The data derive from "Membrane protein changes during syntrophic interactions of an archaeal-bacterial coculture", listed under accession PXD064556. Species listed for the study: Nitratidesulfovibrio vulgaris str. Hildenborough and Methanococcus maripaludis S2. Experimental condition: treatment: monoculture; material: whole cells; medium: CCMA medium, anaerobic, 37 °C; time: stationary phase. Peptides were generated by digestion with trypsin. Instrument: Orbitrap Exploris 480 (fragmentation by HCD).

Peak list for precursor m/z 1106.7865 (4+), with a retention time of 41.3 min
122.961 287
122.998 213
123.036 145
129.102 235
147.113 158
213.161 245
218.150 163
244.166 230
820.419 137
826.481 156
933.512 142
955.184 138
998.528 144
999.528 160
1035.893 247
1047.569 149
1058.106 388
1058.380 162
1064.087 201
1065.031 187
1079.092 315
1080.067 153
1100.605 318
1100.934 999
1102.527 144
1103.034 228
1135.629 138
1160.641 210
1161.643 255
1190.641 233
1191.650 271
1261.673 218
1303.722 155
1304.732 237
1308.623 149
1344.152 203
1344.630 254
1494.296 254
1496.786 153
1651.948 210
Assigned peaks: 147.113 y1 +K | 244.166 y2 +P | 999.528 y8 | 1344.152 b24++ | 129.102 a2 | 1102.527 precursor-NH3++++
Assignment: VGFAYSSKNDIDVVNKAMENLIYDSDTSFSNPEKYTHPK (60%); or something unlisted (40%)
Looks chimeric with: VLIENNINHLPIVDENGKLSGIITSWDIAK, charge 3, m/z 1105.95; its peaks: 213.161 b2 | 218.150 y2 | 820.419 y7 | 933.512 y8 | 1160.641 b10 | 1190.641 y11 | 1303.722 y12